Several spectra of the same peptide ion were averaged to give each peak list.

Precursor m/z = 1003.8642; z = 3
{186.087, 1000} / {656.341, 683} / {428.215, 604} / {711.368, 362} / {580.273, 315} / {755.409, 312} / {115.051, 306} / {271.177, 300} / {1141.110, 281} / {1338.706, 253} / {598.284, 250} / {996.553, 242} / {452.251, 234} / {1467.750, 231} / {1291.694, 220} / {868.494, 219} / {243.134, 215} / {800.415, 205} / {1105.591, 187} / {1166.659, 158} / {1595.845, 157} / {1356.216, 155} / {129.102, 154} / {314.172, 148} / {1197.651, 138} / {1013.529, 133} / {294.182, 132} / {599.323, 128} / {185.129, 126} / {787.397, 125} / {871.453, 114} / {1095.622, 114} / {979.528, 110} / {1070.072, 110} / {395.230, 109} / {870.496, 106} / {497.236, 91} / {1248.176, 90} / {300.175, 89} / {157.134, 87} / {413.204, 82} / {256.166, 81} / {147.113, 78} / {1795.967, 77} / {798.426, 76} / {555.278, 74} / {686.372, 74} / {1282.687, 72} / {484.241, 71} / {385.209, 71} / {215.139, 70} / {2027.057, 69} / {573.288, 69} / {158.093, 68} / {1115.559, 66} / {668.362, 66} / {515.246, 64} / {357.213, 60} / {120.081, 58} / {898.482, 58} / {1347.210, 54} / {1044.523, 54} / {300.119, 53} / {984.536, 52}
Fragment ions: 147.113 y1+; 294.182 y2+; 395.230 y3+; 452.251 y4+; 599.323 y5+; 656.341 y6+; 755.409 y7+; 868.494 y8+; 996.553 y9+; 1095.622 y10+; 1166.659 y11+; 1338.706 y13+; 1467.750 y14+; 1595.845 y15+; 798.426 y15++; 1795.967 y17+; 898.482 y17++; 1013.529 y19++; 1070.072 y20++; 1105.591 y21++; 1141.110 y22++; 1197.651 y23++; 1248.176 y24++; 1291.694 y25++; 1356.216 y26++; 115.051 b1+; 186.087 b2+; 428.215 b4+; 515.246 b5+; 800.415 b8+; 871.453 b9+; 984.536 b10+; 129.102 y1-H2O+; 979.528 y9-NH3+; 1282.687 y25-H2O++; 1347.210 y26-H2O++; 497.236 b5-H2O+; 598.284 b6-H2O+; 711.368 b7-H2O+; 158.093 a2+; 271.177 a3+; 157.134 internal AL-CO; 185.129 internal AL; 215.139 internal TL; 243.134 internal LE; 256.166 internal LAA; 314.172 internal ALE; 357.213 internal TLAA; 120.081 imm. F
Top hit: [+43.0058]-AALESTLAAITESLKEGDAVQLVGFGTFK, firm
Elemental formula: C134H217N33O45
Theoretical neutral mass: 3008.5706 Da
Matched intensity: 87%
Bond coverage: 25 of 28
Source protein: DNA-binding protein HU-alpha (hupA, P0ACF0)
Residues: 23-51
Taxon: Escherichia coli
Order not shown by the fragments: T11-E12, S13-L14, G17-D18

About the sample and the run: The analysed material came from Escherichia coli. The technique used to fragment the peptides was HCD.